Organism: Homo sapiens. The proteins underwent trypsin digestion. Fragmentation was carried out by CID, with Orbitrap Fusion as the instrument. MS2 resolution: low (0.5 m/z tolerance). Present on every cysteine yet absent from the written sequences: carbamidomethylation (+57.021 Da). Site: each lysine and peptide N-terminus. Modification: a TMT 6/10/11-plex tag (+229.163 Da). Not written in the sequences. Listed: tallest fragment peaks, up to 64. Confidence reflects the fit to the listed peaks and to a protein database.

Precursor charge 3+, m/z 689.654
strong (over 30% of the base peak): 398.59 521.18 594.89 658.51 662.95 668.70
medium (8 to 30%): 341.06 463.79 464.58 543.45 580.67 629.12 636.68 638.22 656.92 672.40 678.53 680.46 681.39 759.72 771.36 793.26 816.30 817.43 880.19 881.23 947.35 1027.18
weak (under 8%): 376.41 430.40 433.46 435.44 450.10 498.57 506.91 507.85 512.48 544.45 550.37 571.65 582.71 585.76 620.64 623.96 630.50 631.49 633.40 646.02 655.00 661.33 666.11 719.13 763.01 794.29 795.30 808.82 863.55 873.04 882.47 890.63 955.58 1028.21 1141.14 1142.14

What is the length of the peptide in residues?
15 residues in total.

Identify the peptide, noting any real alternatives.
EAIHDMNFSNEDM[+15.9949]IR
Reliability: 99%
Lower-ranked matches: -

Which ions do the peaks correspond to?
- y(6), 793.26
- y(7), 880.19
- y(8), 1027.18
- y(10) 2+, 636.68
- b(3), 543.45
- b(4), 680.46
- b(4) 2+, 341.06
- b(5), 795.30
- b(5) 2+, 398.59
- b(6) 2+, 463.79
- b(7) 2+, 521.18
- b(9) 2+, 638.22
- b(11) 2+, 759.72
- b(14) 2+, 947.35
- b(3) isotope, 544.45
- y(6) isotope, 794.29
- y(7) isotope, 881.23
- y(8) isotope, 1028.21

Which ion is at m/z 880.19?
Peak m/z 880.19 -> y(7): the last 7 residues (SNEDMIR), charge 1+.

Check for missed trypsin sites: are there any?
No.